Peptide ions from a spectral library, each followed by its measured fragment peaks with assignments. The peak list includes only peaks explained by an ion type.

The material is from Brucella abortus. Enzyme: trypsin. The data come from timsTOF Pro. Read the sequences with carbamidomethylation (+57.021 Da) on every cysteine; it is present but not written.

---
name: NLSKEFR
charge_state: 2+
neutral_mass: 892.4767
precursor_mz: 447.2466
m_z: [666.356,779.436,579.329,322.187,390.225,333.682,438.738,648.351,405.214,211.110]
I: [1000,211,203,160,127,81,62,58,49,47]
ion: ["y5","y6","y4","y2","y6^2","y5^2","precursor-NH3^2","y5-H2O","internal-KEF","b2-NH3"]
How sure: 99%

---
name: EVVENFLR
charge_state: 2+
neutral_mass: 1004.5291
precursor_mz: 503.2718
m_z: [777.427,678.359,549.315,435.271,760.400,700.329,229.117,571.275,531.305]
I: [1000,625,358,152,60,47,40,23,18]
ion: ["y6","y5","y4","y3","y6-NH3","b6-H2O","b2","b5","y4-H2O"]
How sure: 99%

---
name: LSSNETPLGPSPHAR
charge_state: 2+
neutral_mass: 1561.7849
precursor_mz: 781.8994
m_z: [1562.796,931.513,721.371,664.355,531.241,632.289,615.264,572.796,516.783,682.349,604.292,772.888,480.263,704.358,514.218,681.853,1032.563,402.204,452.254,466.252,418.159]
I: [1000,344,90,86,58,57,39,38,32,30,29,27,26,26,26,24,23,21,20,17,15]
ion: ["precursor","y9","y7","y6","b5","b6","b6-NH3","y11-NH3^2","y10^2","y13^2+i","a6","precursor-H2O^2","y4","y7-NH3","b5-NH3","y13^2","y10","b4","internal-PLGPS","y9^2","internal-SSNE"]
How sure: 99%